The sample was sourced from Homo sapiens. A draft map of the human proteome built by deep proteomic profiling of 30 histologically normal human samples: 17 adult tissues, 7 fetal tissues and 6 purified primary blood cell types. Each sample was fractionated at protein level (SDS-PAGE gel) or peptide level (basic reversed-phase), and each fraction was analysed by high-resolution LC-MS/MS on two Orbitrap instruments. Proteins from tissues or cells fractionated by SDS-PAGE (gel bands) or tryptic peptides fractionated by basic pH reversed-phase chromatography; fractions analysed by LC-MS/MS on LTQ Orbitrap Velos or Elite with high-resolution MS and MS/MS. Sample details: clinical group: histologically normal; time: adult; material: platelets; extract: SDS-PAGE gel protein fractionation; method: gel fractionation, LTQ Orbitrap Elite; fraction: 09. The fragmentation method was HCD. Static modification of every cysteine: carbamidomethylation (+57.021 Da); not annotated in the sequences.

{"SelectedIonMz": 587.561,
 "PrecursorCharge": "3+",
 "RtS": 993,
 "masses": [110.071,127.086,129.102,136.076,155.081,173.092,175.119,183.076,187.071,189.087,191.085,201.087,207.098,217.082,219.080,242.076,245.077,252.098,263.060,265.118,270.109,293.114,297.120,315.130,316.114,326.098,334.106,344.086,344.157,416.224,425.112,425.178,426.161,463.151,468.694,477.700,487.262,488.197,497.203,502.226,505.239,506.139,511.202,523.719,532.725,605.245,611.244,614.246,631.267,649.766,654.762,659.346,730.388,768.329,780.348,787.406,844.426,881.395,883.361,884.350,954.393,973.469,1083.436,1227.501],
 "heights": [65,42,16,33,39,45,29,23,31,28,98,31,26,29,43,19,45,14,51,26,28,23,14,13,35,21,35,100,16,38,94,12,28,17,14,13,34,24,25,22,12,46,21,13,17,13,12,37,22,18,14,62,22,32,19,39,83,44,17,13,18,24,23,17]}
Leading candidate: M[+15.9949]ADEAGSEADHEGTHST [firm]
Elemental formula: C67H101N21O33S; Calculated mass: 1759.6591 Da; Cleavages seen: 12 of 16; Source protein: Fibrinogen alpha chain (FGA, P02671); Taxon: Homo sapiens; Neutral mass: 1759.661 Da; Order taken from the database: M1-A2, G6-S7, G13-T14, S16-T17
Ions assigned: 110.071: imm H, 155.081: b2-CH4SO, 189.087: y2-H2O, 191.085: a2, 207.098: y2, 219.080: b2, 270.109: b3-CH4SO, 316.114: int. ADE, 334.106: b3, 344.157: y3, 425.178: int. HEGT, 463.151: b4, 468.694: y9-H2O++, 477.700: y9++, 502.226: y5, 605.245: y12-H2O++, 614.246: y12++, 631.267: y6, 649.766: y13++, 768.329: y7, 883.361: y8, 954.393: y9, 1083.436: y10, 1227.501: y12